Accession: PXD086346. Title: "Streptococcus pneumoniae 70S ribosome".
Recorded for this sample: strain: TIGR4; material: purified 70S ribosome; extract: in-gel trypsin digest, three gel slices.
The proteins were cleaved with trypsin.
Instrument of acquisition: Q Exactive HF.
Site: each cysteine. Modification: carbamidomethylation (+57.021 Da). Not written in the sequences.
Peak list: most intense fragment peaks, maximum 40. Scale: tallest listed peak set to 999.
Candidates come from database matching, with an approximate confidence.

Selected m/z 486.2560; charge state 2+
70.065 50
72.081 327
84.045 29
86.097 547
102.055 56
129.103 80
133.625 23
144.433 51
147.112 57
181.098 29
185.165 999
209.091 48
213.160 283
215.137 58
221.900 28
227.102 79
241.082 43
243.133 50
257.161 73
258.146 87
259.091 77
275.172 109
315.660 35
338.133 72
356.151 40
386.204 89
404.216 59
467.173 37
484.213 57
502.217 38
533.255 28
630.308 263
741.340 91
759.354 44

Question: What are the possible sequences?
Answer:
#1 VIEPEEQK [0.99]

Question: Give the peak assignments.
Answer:
y(1): 147.112
y(2): 275.172
y(3): 404.216
y(4): 533.255
y(5): 630.308
y(5)^2+: 315.660
y(6): 759.354
b(2): 213.160
y(1)-18: 129.103
y(2)-18: 257.161
y(2)-17: 258.146
y(3)-18: 386.204
y(6)-18: 741.340
a(2): 185.165
EP-18 internal: 209.091
EP internal: 227.102
EE-18 internal: 241.082
IE internal: 243.133
EE internal: 259.091
Imm-P: 70.065
Imm-V: 72.081
Imm-E-18: 84.045
Imm-L/I: 86.097
Imm-E: 102.055

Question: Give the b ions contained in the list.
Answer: b2.

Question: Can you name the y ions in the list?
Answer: y1, y2, y3, y4, y5 and y6.

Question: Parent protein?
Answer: DUF3042 domain-containing protein (SP_0670, A0A0H2UP36), residues 31 to 38.

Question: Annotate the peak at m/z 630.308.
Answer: Assignment for m/z 630.308: y(5), i.e. the last 5 residues (PEEQK), charge 1+.